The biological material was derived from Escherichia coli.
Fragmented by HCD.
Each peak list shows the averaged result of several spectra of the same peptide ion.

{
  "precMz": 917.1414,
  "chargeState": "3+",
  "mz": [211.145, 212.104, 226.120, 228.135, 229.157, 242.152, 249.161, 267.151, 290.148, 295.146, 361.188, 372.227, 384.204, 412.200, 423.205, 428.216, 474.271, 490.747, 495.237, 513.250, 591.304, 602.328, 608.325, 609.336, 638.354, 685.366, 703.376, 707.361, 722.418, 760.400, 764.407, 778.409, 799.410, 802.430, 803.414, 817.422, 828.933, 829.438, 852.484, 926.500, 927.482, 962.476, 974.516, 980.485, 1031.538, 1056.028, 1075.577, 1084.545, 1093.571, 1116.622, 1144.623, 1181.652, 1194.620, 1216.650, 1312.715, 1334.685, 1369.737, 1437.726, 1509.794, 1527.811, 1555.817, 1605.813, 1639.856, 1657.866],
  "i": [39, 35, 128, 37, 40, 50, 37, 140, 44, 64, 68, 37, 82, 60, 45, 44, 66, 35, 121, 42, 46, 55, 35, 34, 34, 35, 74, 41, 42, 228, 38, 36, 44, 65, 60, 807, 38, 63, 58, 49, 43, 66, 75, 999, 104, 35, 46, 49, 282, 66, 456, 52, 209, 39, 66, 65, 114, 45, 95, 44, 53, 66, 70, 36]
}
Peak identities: y9 (980.485) | y8 (817.422) | b10 (1144.623) | y10 (1093.571) | y7 (760.400) | y11 (1194.620) | a2 (267.151) | PAG internal (226.120) | b13 (1369.737) | b9 (1031.538) | b8 (974.516) | y6 (703.376) | y3 (361.188) | y4 (474.271) | y9-H2O (962.476) | a10 (1116.622) | y15 (1605.813) | b12 (1312.715) | b2 (295.146) | b15++ M+1 (829.438) | PAGW internal (412.200) | y15++ (803.414) | y5 (602.328) | b14 (1555.817) | QL internal (242.152) | b3 (423.205) | y13 (1437.726) | y2 (290.148) | a14 (1527.811) | y8-H2O (799.410) | QLAD internal (428.216) | PAGWT internal (513.250) | LP internal (211.145) | b15++ (828.933) | b14++ (778.409) | b13++ (685.366) | y9++ (490.747)
Peptide call: FFQSTLLHGLPAGWTIYGGTQLADR
P(correct): 99%
Chemical formula: C128H189N33O35
Monoisotopic mass: 2748.4024 Da
Explained intensity: 78%
Backbone bonds with an ion: 17 of 24
Source protein: Outer membrane usher protein FimD (fimD, P30130)
Position in protein: 395-419
Organism: Escherichia coli
Residues the ladder does not order: S4-H8, P11-A12, D24-R25